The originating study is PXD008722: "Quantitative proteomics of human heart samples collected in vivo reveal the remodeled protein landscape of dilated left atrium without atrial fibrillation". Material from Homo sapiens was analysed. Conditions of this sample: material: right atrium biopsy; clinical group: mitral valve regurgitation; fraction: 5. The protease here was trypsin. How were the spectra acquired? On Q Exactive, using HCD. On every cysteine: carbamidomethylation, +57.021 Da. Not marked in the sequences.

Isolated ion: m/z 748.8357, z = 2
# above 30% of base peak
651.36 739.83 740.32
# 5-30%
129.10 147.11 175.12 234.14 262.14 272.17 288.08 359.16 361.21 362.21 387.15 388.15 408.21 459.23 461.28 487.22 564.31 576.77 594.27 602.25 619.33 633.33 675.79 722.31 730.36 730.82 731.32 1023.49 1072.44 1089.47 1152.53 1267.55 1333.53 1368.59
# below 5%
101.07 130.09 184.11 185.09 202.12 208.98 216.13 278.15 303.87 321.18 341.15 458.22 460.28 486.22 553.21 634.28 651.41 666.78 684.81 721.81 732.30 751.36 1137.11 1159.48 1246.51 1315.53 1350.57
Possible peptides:
1. QTDECIRGESSSK: 99%
Elemental formula: C57H97N19O26S
Monoisotopic mass: 1495.6573 Da
Precursor error: -0.3 ppm
Share of listed intensity explained: 51%
Bond coverage: 9 of 12
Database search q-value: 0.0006
Protein match: Rho guanine nucleotide exchange factor 6 (ARHGEF6, Q15052)
Assigned peaks:
* 740.32 = p-17^2
* 739.83 = p-18^2
* 147.11 = y1
* 129.10 = y1-18
* 1267.55 = y11
* 234.14 = y2
* 408.21 = y4
* 576.77 = y10^2
* 1072.44 = b9-17
* 594.27 = y6
* 675.79 = b12^2
* 1023.49 = y9
* 1152.53 = y10
* 1368.59 = y12
* 1089.47 = b9
* 1333.53 = b12-17
* 684.81 = y12^2
* 1350.57 = b12
* 130.09 = y1-17
* 321.18 = y3
* 1246.51 = b11-17
* 216.13 = y2-18
* 101.07 = a1
* 202.12 = a2
* 666.78 = b12-18^2
* 634.28 = y11^2